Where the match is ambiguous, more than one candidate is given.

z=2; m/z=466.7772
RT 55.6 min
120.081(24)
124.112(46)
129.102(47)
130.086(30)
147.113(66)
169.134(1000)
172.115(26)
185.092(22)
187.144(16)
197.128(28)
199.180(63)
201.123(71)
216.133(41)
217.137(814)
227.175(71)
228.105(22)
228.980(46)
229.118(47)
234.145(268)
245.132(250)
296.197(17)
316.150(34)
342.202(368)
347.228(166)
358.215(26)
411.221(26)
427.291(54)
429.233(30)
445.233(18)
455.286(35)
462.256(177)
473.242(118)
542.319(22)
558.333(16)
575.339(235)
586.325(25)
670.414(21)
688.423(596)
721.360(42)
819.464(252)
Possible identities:
* LMLLDISK (0.99)
Chemical formula: C42H77N9O12S; Calculated monoisotopic mass: 931.5412 Da; Precursor error: -1.5 ppm; Intensity explained: 74%; Backbone bonds with an ion: 7 of 7; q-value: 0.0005; Order taken from the database: none
Fragment annotation:
120.081(24) ?
124.112(46) ?
129.102(47) y1-H2O
130.086(30) y1-NH3
147.113(66) y1
169.134(1000) ?
172.115(26) ?
185.092(22) ?
187.144(16) ?
197.128(28) ?
199.180(63) int. LL-CO
201.123(71) int. IS
216.133(41) y2-H2O
217.137(814) a2
227.175(71) int. LL
228.105(22) ?
228.980(46) ?
229.118(47) int. LD
234.145(268) y2
245.132(250) b2
296.197(17) ?
316.150(34) int. DIS
342.202(368) int. LLD
347.228(166) y3
358.215(26) b3
411.221(26) ?
427.291(54) ?
429.233(30) int. LDIS
445.233(18) y4-NH3
455.286(35) int. LLDI
462.256(177) y4
473.242(118) int. MLLD
542.319(22) ?
558.333(16) a5
575.339(235) y5
586.325(25) b5
670.414(21) y6-H2O
688.423(596) y6
721.360(42) ?
819.464(252) y7

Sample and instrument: Proteins were cut into peptides with trypsin. Measured on Orbitrap Exploris 480 (HCD).